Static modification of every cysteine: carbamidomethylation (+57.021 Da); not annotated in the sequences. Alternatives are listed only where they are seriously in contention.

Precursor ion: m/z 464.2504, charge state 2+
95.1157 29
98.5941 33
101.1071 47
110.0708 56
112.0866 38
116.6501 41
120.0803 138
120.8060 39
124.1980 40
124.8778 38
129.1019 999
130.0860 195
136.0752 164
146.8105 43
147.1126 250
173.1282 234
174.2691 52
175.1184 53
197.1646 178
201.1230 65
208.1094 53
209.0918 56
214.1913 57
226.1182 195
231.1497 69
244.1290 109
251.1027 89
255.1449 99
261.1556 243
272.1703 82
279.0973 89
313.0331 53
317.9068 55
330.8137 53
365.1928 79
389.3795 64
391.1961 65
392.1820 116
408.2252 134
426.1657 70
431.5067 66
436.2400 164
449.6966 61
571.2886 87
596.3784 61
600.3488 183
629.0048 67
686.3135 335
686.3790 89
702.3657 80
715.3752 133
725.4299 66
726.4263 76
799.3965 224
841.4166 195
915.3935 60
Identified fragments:
y1 147.11
y2 261.16
y3 408.23
y4 571.29
y5 686.31
y6 799.40
b6++ 391.20
y1-H2O 129.10
y1-NH3 130.09
y2-NH3 244.13
a1 101.11
a2 214.19
internal IDY 392.18
internal DYF 426.17
Imm-F 120.08
Imm-Y 136.08
Ranking: {"KIDYFNK": 0.99}
PTMs: none
Calculated monoisotopic mass: 926.4862 Da
Error: +0.1 ppm
Species: Flavobacterium johnsoniae
Observed mass: 926.486 Da
Order not fixed by the main ion series: none

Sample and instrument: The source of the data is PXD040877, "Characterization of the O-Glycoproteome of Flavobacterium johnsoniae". The sample comes from Flavobacterium johnsoniae UW101. Recorded for this sample: strain: UW101; extract: SDS-PAGE gel bands, trypsin digest. Proteolytic enzyme: trypsin. Instrument used: Orbitrap Fusion Lumos.